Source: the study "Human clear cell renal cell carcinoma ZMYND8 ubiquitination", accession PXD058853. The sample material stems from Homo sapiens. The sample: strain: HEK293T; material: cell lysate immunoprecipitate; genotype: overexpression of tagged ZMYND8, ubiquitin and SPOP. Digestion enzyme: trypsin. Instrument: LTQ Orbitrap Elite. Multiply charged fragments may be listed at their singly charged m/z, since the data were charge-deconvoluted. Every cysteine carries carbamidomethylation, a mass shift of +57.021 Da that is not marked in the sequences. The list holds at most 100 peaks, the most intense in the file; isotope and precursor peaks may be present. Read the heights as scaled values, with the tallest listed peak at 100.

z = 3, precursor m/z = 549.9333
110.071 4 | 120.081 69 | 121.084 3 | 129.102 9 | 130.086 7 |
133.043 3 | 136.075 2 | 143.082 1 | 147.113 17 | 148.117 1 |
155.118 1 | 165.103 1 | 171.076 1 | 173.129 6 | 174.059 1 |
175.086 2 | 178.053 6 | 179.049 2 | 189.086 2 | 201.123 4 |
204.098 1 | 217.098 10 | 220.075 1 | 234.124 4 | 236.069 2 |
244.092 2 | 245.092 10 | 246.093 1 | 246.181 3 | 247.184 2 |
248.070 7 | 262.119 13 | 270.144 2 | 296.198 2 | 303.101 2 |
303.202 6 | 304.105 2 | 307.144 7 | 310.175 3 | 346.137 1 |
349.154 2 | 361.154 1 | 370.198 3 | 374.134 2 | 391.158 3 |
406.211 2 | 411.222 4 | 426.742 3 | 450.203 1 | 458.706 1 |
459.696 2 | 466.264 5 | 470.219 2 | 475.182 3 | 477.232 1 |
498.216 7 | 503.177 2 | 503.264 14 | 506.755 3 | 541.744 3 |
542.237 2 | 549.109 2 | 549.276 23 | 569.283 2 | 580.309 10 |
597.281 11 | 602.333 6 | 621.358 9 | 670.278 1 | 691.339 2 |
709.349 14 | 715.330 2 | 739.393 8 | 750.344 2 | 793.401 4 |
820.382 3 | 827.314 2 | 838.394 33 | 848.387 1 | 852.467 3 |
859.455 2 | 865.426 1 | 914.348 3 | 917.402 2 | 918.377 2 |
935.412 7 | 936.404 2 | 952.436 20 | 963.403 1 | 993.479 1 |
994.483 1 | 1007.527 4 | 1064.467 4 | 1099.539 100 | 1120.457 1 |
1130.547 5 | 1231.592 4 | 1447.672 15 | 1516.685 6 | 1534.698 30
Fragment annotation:
| m/z | ion |
|---|---|
| 147.113 | y1 +K |
| 310.175 | y2 +Y |
| 411.222 | y3 +T |
| 621.358 | y5 +PI |
| 865.426 | y7 +ED |
| 993.479 | y8 +Q |
| 1130.547 | y9 +H |
| 1231.592 | y10 +T |
| 1447.672 | y12 +SE |
| 1534.698 | y13 +S |
| 201.123 | b2 +LS |
| 129.102 | y1-H2O |
| 130.086 | y1-NH3 |
| 715.330 | y12-H2O²⁺ |
| 1516.685 | y13-H2O |
| 270.144 | b3-H2O |
| 173.129 | a2 |
| 110.071 | imm(H) |
| 136.075 | imm(Y) |
| 148.117 | y1 13C |
| 994.483 | y8 13C |
Proposed peptides:
1. LSSETHQEDPITYK (confidence 99%)
Mods: none | Formula: C71H110N18O27 | Explained intensity: 21% | Cleavages seen: 10 of 13 | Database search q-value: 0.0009 | Protein match: Helicase MOV-10 (MOV10, Q9HCE1) | Residues: 401-414 | Taxon: Homo sapiens | Stretches of unproven order: S3-E4, E8-D9, P10-I11